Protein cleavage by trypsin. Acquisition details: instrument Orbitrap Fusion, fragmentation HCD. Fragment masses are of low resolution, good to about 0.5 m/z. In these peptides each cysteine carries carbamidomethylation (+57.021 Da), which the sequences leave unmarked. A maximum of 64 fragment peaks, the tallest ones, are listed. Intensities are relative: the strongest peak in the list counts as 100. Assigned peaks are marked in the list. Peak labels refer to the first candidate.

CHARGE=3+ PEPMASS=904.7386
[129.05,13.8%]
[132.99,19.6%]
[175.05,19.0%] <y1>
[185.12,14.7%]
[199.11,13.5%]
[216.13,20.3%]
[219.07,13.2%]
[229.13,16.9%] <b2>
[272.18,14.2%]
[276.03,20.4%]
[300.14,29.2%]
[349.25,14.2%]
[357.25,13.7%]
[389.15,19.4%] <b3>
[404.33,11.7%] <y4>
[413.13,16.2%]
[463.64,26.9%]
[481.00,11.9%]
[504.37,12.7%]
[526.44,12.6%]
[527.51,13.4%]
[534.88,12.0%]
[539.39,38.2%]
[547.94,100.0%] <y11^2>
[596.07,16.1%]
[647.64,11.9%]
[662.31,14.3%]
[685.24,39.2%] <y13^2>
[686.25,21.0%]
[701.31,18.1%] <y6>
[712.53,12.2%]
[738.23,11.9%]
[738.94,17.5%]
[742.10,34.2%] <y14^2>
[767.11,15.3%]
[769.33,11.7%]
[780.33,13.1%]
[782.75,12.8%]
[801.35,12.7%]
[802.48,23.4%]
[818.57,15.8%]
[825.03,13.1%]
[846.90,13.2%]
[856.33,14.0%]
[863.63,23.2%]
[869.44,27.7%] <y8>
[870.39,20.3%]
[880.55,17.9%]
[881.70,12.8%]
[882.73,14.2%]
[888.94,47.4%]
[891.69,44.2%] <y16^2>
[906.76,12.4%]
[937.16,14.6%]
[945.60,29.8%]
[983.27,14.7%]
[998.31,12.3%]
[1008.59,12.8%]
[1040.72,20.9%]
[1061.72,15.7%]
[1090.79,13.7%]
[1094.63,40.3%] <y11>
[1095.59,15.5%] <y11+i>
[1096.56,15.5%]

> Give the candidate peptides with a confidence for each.
IDCDQDAIWLICDPAGPACHTGAR
Est. probability: 99%

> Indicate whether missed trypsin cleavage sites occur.
None were missed.

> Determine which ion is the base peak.
It is y11^2 at m/z 547.94: the last 11 residues (PAGPACHTGAR), charge 2+.

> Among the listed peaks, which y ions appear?
y1, y4, y6, y8, y11, y13, y14 and y16.

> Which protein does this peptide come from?
Phosphoribosyl-AMP cyclohydrolase (hisI, A0ABU5LLE0, Sphingomonas sanguinis), residues 81 to 104.